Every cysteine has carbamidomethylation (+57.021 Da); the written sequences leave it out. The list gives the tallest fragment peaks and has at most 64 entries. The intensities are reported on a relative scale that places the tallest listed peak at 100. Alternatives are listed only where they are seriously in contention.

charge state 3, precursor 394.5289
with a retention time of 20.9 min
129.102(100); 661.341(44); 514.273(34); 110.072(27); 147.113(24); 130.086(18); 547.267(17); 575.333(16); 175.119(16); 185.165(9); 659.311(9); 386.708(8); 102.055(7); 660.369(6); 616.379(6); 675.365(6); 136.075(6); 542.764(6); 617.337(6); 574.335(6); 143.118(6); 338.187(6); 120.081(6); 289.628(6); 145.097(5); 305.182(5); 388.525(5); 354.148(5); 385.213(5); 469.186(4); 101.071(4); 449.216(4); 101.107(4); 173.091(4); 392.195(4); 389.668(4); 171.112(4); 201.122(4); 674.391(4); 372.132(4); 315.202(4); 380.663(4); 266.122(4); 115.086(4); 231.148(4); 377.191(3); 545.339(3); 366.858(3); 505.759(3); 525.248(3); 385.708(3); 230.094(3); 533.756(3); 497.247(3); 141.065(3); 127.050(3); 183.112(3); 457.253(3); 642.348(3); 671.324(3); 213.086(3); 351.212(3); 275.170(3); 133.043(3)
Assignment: PCGGPHTAVGTK, probability 99%
Modified residues: only the fixed ones; Mass error: -0.9 ppm; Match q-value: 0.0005; Protein's organism: Mus musculus; Measured neutral mass: 1180.565 Da
Peaks accounted for:
101.107: Imm-K
110.072: Imm-H
129.102: y1-H2O
130.086: y1-NH3
133.043: Imm-C(cam)
147.113: y1
230.094: a2
305.182: y3
354.148: b7++
372.132: b4
380.663: b8-H2O++
388.525: precursor-H2O+++
389.668: b8++
469.186: b5
533.756: y11-H2O++
542.764: y11++

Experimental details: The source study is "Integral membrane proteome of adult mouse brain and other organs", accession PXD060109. The biological material was derived from Mus musculus. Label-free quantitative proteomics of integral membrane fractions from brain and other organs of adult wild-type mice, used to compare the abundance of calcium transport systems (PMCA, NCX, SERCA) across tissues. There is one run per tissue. Conditions of this sample: genotype: wild type; material: intestine; extract: integral membrane fraction (carbonate-extracted); time: adult. Proteins were cut into peptides with trypsin.